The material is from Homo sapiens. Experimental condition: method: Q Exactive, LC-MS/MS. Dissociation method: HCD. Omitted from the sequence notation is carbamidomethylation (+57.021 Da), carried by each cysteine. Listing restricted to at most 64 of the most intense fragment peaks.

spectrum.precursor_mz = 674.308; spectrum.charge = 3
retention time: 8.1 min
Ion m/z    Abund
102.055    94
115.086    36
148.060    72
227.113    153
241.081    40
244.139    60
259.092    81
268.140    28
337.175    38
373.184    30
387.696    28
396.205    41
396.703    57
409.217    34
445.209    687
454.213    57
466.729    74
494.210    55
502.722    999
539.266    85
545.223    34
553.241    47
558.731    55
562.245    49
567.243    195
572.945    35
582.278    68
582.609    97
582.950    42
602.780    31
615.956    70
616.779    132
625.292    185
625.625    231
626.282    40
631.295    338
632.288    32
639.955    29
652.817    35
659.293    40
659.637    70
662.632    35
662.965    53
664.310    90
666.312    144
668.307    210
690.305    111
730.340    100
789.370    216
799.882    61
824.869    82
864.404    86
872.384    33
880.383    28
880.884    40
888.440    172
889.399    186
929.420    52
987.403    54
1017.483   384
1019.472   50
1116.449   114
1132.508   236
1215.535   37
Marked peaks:
- 102.06: imm E
- 148.06: y1+
- 227.11: b2-NH3+
- 244.14: b2+
- 259.09: y2-H2O+
- 337.18: b6++
- 373.18: b3+
- 387.70: b7++
- 445.21: b8++
- 494.21: b9-NH3++
- 502.72: b9++
- 545.22: y4-NH3+
- 558.73: b10-NH3++
- 562.25: y4+
- 567.24: b10++
- 616.78: b11++
- 666.31: b12++
- 668.31: prec-H2O+++
- 690.31: y5+
- 730.34: b13++
- 789.37: y6+
- 799.88: b14-NH3++
- 824.87: y14++
- 864.40: b15-NH3++
- 872.38: b8-NH3+
- 880.38: y15-H2O++
- 880.88: y15-NH3++
- 888.44: y7+
- 987.40: b9-NH3+
- 1017.48: y8+
- 1116.45: b10-NH3+
- 1132.51: y9+
Ranking:
1. SREGSRTDDEVVQREEE (confidence 99%)
Mods: none
Intensity explained: 67%
From protein: Endoplasmin (HSP90B1, P14625)
Position in protein: 38-54
Residues the ladder does not order: S1-R2, G4-R6, R14-E16